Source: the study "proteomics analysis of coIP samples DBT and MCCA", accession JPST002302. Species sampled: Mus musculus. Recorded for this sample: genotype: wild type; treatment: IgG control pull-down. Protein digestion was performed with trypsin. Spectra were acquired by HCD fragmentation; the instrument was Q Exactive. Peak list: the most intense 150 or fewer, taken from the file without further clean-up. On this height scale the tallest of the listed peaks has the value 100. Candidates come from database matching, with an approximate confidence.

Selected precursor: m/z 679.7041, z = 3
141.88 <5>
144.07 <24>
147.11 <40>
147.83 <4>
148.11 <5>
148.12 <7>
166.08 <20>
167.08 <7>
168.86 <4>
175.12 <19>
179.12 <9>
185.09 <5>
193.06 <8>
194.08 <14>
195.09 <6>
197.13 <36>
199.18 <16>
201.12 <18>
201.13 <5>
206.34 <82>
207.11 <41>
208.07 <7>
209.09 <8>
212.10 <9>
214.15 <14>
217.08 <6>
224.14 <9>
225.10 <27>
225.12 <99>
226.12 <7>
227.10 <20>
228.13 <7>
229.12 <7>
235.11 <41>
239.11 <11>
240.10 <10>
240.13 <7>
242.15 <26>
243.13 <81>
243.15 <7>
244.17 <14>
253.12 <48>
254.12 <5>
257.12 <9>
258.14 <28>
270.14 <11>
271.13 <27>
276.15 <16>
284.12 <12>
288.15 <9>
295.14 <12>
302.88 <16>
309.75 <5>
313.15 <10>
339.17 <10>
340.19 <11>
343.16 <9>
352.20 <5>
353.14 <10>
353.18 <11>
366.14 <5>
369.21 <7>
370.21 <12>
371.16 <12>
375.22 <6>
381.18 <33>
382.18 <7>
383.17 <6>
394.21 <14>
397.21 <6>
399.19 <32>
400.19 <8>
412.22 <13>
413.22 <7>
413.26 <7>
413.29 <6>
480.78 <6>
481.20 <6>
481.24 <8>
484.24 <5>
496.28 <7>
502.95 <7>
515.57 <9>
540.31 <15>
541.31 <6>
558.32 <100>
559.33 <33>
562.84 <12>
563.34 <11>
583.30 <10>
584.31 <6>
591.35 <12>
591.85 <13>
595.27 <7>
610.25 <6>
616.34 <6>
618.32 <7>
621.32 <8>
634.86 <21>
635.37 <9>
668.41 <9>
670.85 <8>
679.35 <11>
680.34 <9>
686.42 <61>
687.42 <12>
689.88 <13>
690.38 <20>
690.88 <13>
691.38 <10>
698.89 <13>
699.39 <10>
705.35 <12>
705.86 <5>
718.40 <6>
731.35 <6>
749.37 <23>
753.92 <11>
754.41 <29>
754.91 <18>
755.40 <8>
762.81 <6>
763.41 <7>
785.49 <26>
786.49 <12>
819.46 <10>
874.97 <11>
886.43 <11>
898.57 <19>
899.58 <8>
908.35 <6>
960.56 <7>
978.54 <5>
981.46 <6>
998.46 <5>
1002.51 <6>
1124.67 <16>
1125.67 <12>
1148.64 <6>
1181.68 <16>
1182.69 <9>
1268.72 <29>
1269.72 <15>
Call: [Acetyl]-EVQLQESGPELVKPGASVK
Confidence: 90%
PTMs: acetylation on the N-terminus
Monoisotopic mass: 2036.0790 Da
Precursor error: +5.6 ppm
Intensity explained: 48%
Species: Mus musculus
Neutral mass: 2036.090 Da
Residues whose order the peaks leave open: E1-V2, Q5-E6, P9-E10, P14-V18
Marked peaks:
144.07  a1
147.11  y1
148.12  y1 isotope
226.12  int PGA
240.13  int ASV-H2O
243.13  a2
253.12  b2-H2O
254.12  b2-H2O isotope
258.14  int ASV
271.13  b2
284.12  int GPE
313.15  int PGAS
340.19  int PEL
370.21  int QLQ
371.16  int ESGP
381.18  b3-H2O
382.18  b3-H2O isotope
397.21  int GPEL
399.19  b3
400.19  b3 isotope
412.22  int PGASV
413.22  int PGASV isotope
540.31  y6-H2O
541.31  y6-H2O isotope
558.32  y6
559.33  y6 isotope
562.84  y11^2
563.34  y11^2 isotope
591.35  y12^2
591.85  y12^2 isotope
634.86  y13^2
635.37  y13^2 isotope
668.41  y7-H2O
686.42  y7
687.42  y7 isotope
690.38  y14-H2O^2
690.88  y14-H2O^2 isotope
691.38  y14-H2O^2 2nd isotope
754.41  y15-H2O^2
754.91  y15-H2O^2 isotope
763.41  y15^2
785.49  y8
786.49  y8 isotope
874.97  y17-H2O^2
898.57  y9
899.58  y9 isotope
1124.67  y11
1125.67  y11 isotope
1181.68  y12
1182.69  y12 isotope
1268.72  y13
1269.72  y13 isotope